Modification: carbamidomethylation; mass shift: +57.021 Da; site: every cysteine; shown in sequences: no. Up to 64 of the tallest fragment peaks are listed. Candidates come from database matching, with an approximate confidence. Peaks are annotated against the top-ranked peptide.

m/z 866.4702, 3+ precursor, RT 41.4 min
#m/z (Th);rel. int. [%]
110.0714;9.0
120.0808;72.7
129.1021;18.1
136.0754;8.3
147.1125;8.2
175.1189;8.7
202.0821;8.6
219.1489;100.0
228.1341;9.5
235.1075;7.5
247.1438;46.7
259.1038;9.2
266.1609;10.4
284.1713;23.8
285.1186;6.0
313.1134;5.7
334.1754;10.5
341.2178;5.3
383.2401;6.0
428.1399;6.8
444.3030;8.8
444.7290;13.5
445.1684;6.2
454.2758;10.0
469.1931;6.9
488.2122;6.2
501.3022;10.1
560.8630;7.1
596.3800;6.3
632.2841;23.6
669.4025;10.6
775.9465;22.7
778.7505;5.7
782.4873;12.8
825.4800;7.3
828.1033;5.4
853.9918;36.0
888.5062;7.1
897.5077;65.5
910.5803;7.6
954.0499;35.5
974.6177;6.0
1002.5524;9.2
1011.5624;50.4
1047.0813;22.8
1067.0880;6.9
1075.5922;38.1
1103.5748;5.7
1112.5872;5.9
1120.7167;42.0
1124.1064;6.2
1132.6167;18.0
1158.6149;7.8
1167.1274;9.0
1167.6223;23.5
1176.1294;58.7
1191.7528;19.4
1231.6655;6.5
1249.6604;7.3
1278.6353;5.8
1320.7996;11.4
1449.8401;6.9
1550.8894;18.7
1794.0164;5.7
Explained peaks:
y1 +K: 147.1125
y2 +H: 284.1713
y3 +V: 383.2401
y4 +A: 454.2758
y6 +SK: 669.4025
y7 +L: 782.4873
y8 +K: 910.5803
y10 +PL: 1120.7167
y10++: 560.8630
y11 +A: 1191.7528
y11++: 596.3800
y12 +E: 1320.7996
y13 +E: 1449.8401
y14 +T: 1550.8894
y14++: 775.9465
y15++ +V: 825.4800
y16++ +G: 853.9918
y17 +S: 1794.0164
y17++: 897.5077
y18++ +L: 954.0499
y19++ +D: 1011.5624
y20++ +A: 1047.0813
y21++ +G: 1075.5922
y22++ +N: 1132.6167
y23++ +S: 1176.1294
y24++ +F: 1249.6604
b2 +VF: 247.1438
b3 +S: 334.1754
y1-H2O: 129.1021
y2-H2O: 266.1609
y17-H2O++: 888.5062
y19-H2O++: 1002.5524
y21-NH3++: 1067.0880
y22-NH3++: 1124.1064
y23-H2O++: 1167.1274
y23-NH3++: 1167.6223
b5-NH3: 488.2122
a2: 219.1489
internal SN: 202.0821
internal FS: 235.1075
internal SNG: 259.1038
H immonium: 110.0714
F immonium: 120.0808
Peptide matches: {"VFSNGADLSGVTEEAPLKLSKAVHK": "almost certain, 99%"}
Modifications: none | Molecular formula: C115H189N31O37 | Error: +1.0 ppm | Source protein: Alpha-1-antitrypsin (SERPINA1, P01009) | Protein positions: 335-359 | Precursor neutral mass: 2596.389 Da | Stretches of unproven order: P16-L17, S20-K21

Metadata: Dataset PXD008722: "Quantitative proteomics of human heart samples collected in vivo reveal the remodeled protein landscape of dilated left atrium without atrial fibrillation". Sample origin: Homo sapiens. Tissue homogenized, TCA precipitated, reduced/alkylated, Lys-C/trypsin in-solution digest, C18 SepPak desalting, high-pH reversed-phase prefractionation into 12 fractions; nano-LC C18 1 h gradient, Q Exactive HF, positive ESI, data-dependent Top12 HCD. Sample conditions: material: right atrium biopsy; clinical group: mitral valve regurgitation; fraction: 4. Digestion protease: trypsin. Note that fragmentation was by HCD.